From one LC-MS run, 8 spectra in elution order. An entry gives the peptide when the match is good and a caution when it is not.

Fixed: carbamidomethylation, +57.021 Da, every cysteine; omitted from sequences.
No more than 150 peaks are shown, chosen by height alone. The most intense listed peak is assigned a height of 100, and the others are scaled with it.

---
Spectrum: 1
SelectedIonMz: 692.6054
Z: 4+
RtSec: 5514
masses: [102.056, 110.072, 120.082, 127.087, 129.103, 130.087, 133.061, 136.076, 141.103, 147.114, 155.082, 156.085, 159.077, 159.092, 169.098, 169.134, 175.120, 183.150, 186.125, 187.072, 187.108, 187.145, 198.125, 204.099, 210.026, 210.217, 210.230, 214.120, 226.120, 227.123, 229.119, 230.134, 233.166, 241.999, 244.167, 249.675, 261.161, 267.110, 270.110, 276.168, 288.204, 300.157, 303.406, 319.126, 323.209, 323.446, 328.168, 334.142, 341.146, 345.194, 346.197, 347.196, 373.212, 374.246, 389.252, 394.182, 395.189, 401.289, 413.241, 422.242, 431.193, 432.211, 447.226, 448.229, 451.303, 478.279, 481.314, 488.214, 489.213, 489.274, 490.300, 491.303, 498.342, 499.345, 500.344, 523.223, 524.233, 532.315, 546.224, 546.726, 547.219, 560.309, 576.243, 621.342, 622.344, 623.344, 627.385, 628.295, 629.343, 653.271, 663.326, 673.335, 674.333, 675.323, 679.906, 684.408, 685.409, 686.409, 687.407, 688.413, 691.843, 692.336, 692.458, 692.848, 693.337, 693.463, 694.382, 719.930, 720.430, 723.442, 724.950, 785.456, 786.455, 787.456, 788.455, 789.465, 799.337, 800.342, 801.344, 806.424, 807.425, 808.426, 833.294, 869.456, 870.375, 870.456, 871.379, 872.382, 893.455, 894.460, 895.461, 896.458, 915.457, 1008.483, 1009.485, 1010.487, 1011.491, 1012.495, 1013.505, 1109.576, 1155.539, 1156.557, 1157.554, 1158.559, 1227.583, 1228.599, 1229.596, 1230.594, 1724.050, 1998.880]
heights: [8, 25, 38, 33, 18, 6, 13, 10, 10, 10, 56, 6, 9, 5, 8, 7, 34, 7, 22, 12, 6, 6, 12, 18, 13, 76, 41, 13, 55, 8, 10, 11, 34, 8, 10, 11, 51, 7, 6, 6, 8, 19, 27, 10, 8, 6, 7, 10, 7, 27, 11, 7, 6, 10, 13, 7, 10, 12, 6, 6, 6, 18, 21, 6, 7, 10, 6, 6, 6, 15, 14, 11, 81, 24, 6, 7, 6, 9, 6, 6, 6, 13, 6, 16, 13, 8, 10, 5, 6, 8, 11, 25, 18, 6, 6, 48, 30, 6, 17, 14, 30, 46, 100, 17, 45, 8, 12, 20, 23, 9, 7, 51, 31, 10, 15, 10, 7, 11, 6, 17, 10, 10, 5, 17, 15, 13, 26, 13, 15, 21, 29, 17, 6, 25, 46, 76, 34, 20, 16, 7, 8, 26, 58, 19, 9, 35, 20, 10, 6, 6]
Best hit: LTTPTYGDLNHLVSLTM[Oxidation]SGVTTCLR as its M+1 isotope
ID confidence: more likely than not, 80%
Alternatives: another sequence or form - less likely, 20%
What each peak is:
imm H 110.072
imm Y 136.076
y1 175.120
a2 187.145
y2 288.204
b4 413.241
y7 806.424
y7 isotope 807.425
y8 893.455
y8 isotope 894.460

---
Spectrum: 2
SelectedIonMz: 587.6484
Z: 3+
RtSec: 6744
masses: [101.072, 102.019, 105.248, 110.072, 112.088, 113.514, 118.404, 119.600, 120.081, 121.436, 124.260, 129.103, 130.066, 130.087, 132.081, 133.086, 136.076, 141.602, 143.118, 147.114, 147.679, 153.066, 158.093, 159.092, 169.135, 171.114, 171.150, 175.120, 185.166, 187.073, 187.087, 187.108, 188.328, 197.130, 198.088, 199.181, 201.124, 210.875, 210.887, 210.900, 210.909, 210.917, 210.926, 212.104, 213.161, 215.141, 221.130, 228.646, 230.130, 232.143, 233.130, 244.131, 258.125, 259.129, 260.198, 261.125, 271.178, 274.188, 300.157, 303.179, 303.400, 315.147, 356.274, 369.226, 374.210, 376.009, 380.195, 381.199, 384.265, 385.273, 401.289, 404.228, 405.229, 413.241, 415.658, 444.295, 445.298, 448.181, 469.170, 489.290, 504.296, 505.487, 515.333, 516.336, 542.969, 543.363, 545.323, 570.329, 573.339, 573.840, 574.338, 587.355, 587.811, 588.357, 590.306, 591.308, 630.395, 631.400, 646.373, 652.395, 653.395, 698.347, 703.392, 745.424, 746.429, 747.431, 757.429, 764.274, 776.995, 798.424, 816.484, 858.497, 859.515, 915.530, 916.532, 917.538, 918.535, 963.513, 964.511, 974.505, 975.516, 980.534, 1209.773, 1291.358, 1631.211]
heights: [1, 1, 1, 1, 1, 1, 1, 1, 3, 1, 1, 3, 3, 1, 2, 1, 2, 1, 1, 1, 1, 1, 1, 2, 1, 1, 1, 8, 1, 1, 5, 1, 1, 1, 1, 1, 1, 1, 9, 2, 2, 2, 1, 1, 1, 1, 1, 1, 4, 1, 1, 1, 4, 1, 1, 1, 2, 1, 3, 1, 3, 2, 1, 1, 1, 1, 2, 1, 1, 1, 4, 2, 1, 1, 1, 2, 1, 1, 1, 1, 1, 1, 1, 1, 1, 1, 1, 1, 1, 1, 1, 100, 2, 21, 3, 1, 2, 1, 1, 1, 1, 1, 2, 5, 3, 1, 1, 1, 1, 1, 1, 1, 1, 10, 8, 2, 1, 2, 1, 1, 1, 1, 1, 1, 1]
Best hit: VIQQNDVPYIWTAGR as its M+1 isotope
ID confidence: almost certain, 99%
Source protein: HL04814p (slf, Q8SZK9)
Taxon: Drosophila melanogaster
What each peak is:
imm Q 101.072
imm R-NH3 112.088
imm Y 136.076
y1-NH3 158.093
imm W 159.092
y1 175.120
a2 185.166
b2 213.161
y2 232.143
y3 303.179
y4 404.228
y4 isotope 405.229
y5 590.306
y5 isotope 591.308
b6 698.347
y6 703.392
y8 963.513
y8 isotope 964.511

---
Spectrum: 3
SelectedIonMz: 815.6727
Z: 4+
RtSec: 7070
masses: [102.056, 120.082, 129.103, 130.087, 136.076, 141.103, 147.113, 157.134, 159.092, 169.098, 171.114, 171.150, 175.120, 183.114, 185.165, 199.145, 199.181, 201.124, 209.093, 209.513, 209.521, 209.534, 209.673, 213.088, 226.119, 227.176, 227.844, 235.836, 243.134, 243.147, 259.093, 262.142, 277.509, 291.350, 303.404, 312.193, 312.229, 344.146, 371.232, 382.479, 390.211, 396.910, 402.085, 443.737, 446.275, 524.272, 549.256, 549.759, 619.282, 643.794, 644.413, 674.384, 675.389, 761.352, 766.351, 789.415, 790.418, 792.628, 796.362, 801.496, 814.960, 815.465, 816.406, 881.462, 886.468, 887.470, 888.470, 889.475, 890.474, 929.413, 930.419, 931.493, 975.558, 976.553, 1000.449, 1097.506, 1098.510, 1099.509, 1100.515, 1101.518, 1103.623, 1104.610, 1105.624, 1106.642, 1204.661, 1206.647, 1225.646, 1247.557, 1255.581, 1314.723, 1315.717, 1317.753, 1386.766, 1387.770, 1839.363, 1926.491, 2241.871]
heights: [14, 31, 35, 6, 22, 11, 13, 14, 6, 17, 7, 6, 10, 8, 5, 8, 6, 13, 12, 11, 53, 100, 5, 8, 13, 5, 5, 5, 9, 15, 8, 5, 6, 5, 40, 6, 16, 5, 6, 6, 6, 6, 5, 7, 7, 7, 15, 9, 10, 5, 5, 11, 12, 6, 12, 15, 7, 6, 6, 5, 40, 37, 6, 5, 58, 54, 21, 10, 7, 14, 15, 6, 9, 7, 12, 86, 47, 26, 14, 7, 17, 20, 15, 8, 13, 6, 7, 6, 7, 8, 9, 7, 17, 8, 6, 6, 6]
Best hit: MKETAEAYLNTPVKNAVVTVPAYFNDSQR as its M+3 isotope
ID confidence: highly likely, 85%
Alternatives: another sequence or form - less likely, 15%
Source protein: Heat shock 70 kDa protein cognate 5 (Hsc70-5, P29845)
Taxon: Drosophila melanogaster
What each peak is:
imm E 102.056
imm F 120.082
imm Y 136.076
y1 175.120
internal AVVT 371.232
y3 390.211
y9++ 549.256
y9++ isotope 549.759
y5 619.282
b7 761.352
y6 766.351
y7 929.413
y7 isotope 930.419
y8 1000.449
y9 1097.506
y9 isotope 1098.510
y9 2nd isotope 1099.509
y9 3rd isotope 1100.515

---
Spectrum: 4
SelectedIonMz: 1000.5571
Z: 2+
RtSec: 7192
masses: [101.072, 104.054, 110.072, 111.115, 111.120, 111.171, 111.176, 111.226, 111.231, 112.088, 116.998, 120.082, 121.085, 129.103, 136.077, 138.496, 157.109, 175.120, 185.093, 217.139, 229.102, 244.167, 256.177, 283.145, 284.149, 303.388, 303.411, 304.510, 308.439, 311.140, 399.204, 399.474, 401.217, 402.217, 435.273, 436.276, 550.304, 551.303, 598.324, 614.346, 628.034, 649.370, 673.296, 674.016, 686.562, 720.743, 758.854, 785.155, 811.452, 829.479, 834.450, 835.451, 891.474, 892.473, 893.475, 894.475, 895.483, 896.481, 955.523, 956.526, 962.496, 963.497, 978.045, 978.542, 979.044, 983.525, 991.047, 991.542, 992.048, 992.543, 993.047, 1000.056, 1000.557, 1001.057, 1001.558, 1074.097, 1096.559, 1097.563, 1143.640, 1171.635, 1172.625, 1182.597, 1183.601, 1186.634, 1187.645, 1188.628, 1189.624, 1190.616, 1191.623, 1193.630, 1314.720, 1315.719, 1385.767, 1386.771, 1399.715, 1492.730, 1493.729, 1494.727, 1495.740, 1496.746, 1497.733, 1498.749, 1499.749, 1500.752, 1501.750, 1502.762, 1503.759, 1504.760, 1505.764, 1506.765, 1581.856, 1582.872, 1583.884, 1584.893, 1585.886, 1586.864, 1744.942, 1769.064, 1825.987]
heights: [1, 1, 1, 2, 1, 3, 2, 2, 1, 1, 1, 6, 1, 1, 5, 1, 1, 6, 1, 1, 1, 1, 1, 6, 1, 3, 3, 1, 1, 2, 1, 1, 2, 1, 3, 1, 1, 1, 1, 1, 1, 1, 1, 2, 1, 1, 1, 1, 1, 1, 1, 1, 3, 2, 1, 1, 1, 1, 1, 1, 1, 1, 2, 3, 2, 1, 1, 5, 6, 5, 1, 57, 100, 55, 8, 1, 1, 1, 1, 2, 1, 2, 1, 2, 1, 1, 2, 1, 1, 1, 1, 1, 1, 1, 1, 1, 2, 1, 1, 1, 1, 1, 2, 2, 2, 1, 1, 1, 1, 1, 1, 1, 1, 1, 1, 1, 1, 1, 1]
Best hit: RVNMIAGGTGITPMLQLAR as its M+1 isotope
ID confidence: highly likely, 85%
Alternatives: another sequence or form - less likely, 15%
What each peak is:
imm Q 101.072
imm M 104.054
imm R-NH3 112.088
y1-H2O 157.109
y1 175.120
b2 256.177
b5 614.346
y7-NH3 811.452
prec-H2O++ 991.047
prec-NH3++ 991.542
prec-NH3++ isotope 992.048
prec-NH3++ 2nd isotope 992.543
prec-NH3++ 3rd isotope 993.047
prec++ 1000.056
prec++ isotope 1000.557
prec++ 2nd isotope 1001.057
prec++ 3rd isotope 1001.558
a12 1143.640
b12 1171.635
y13 1314.720
y13 isotope 1315.719
y14 1385.767
y14 isotope 1386.771
b14 1399.715
y18-NH3 1825.987

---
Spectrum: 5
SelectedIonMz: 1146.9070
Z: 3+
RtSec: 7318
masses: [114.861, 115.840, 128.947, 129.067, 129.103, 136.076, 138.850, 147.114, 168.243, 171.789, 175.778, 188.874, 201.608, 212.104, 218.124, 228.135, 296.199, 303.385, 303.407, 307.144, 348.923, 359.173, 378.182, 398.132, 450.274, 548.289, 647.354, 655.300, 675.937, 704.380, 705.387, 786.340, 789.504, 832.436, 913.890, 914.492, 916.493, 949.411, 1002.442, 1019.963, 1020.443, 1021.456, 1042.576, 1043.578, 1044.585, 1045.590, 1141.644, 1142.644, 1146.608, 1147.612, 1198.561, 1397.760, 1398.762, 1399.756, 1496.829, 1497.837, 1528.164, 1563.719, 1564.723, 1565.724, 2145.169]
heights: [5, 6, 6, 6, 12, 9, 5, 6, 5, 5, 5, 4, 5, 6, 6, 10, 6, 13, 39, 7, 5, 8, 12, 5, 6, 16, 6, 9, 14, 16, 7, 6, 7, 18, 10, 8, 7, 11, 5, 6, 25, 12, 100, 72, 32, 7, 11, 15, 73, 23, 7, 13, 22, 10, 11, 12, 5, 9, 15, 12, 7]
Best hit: GKGGSMHMYAPNFYGGNGIVGAQVPLGAGVGLACK as its M+3 isotope
ID confidence: highly likely, 90%
What each peak is:
internal GA 129.067
y1-H2O 129.103
imm Y 136.076
y1 147.114
internal PN 212.104
internal QV 228.135
y2 307.144
internal PNF 359.173
y3 378.182
y5 548.289
y6 647.354
b7 655.300
y7 704.380
y7 isotope 705.387
b8 786.340
y9 832.436
b18++ 913.890
b9 949.411
b20++ 1019.963
b10 1020.443
b10 isotope 1021.456
y11 1042.576
y11 isotope 1043.578
y11 2nd isotope 1044.585
y11 3rd isotope 1045.590
y12 1141.644
y12 isotope 1142.644
y15 1397.760
y15 isotope 1398.762
y15 2nd isotope 1399.756
y16 1496.829
y16 isotope 1497.837

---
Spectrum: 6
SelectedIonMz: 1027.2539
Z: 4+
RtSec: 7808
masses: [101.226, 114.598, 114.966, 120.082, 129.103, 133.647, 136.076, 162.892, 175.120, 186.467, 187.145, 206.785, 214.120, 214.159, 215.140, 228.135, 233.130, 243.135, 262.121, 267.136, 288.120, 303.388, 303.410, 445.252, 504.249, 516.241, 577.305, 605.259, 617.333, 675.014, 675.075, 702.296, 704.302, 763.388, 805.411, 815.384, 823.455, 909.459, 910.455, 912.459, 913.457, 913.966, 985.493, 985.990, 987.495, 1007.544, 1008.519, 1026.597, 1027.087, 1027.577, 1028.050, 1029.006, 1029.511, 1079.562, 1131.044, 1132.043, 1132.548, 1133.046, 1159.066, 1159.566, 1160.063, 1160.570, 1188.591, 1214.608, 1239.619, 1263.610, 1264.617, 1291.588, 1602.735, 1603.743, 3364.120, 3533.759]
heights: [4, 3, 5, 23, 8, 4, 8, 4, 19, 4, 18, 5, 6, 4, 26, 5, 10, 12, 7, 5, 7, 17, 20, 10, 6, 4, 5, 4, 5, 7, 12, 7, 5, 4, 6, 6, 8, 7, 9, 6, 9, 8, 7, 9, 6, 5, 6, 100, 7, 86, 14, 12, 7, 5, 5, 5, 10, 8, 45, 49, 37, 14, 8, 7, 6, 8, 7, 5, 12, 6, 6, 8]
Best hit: ELFNLDDEKWGVNVQPYSGSPANLAVYTGVCRPHDR as its M+2 isotope
ID confidence: about even, 55%
Alternatives: another sequence or form - about even, 45%
What each peak is:
imm F 120.082
imm Y 136.076
y1 175.120
a2 215.140
b2 243.135
b4 504.249
b5 617.333
y13-H2O++ 763.388
y16++ 913.457
y16++ isotope 913.966
y18++ 985.493
y18++ isotope 985.990
y19++ 1029.006
y19++ isotope 1029.511
b20-H2O++ 1131.044
y21++ 1159.066
y21++ isotope 1159.566
y21++ 2nd isotope 1160.063
y21++ 3rd isotope 1160.570

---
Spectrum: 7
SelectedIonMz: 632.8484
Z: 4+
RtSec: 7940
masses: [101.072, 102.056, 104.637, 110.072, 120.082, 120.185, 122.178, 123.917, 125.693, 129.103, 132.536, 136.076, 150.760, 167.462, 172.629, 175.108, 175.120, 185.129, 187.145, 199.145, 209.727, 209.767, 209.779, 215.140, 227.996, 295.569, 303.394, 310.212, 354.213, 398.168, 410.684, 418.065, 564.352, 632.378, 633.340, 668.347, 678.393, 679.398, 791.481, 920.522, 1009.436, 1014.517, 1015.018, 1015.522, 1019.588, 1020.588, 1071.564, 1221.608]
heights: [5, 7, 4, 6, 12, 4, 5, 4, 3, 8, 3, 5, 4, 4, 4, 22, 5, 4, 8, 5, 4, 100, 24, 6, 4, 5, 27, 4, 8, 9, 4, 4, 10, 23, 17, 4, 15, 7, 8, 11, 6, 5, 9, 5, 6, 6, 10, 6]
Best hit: KGPAPLNLEVPTHEFPNEGLLVVG as its M+1 isotope
ID confidence: highly likely, 90%
Source protein: Cytochrome b-c1 complex subunit Rieske, mitochondrial (RFeSP, Q9VQ29)
Taxon: Drosophila melanogaster
What each peak is:
imm E 102.056
imm H 110.072
imm F 120.082
y2 175.108
b4 354.213
internal PNEG 398.168
b6 564.352
b7 678.393
b7 isotope 679.398
b8 791.481
b9 920.522
b19++ 1014.517
b19++ isotope 1015.018
b19++ 2nd isotope 1015.522
b10 1019.588
b10 isotope 1020.588

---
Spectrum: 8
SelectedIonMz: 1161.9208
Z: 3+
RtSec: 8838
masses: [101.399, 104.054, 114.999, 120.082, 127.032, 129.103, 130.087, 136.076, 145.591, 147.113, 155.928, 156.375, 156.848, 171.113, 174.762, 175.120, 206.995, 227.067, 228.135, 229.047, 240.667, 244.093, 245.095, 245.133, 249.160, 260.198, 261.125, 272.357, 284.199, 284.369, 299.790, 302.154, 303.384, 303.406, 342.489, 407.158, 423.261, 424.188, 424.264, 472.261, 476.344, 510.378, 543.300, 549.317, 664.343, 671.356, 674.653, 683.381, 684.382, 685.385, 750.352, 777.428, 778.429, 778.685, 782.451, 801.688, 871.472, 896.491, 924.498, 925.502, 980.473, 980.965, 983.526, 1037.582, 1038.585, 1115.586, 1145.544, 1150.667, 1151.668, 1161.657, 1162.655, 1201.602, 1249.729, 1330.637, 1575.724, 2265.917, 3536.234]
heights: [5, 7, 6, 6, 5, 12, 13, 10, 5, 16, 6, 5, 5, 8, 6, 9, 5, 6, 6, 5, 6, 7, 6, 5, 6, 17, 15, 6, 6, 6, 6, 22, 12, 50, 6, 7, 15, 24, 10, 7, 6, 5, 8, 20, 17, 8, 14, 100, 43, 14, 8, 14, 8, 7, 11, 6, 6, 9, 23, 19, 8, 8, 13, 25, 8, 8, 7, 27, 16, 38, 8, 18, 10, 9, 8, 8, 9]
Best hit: AVMLGAQSLM[Oxidation]LGYADVVVAGGMESMSNVPYYLK as its M+3 isotope
ID confidence: more likely than not, 80%
Alternatives: AVMLGAQSLMLGYADVVVAGGM[Oxidation]ESMSNVPYYLK as its M+3 isotope - less likely, 10%
Source protein: Acetyl-CoA acetyltransferase 1, isoform A (Acat1, Q9W3N9)
Taxon: Drosophila melanogaster
What each peak is (first sequence):
imm M 104.054
y1-H2O 129.103
y1-NH3 130.087
imm Y 136.076
y1 147.113
b2 171.113
internal VAG 228.135
y2 260.198
b3 302.154
internal GYAD 407.158
y3 423.261
internal PYY 424.188
b5 472.261
b6 543.300
b7 671.356
y5 683.381
y5 isotope 684.382
y5 2nd isotope 685.385
y6 782.451
b9 871.472
y7 896.491
y8 983.526
y10 1201.602
y11 1330.637
y14 1575.724

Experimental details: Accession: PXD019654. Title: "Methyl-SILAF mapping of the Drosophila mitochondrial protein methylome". The sample comes from Drosophila melanogaster. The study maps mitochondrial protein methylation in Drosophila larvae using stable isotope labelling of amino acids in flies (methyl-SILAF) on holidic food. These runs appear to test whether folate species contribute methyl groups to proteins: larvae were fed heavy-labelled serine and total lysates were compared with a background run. Proteolysis was carried out with trypsin. Fragmentation method: HCD.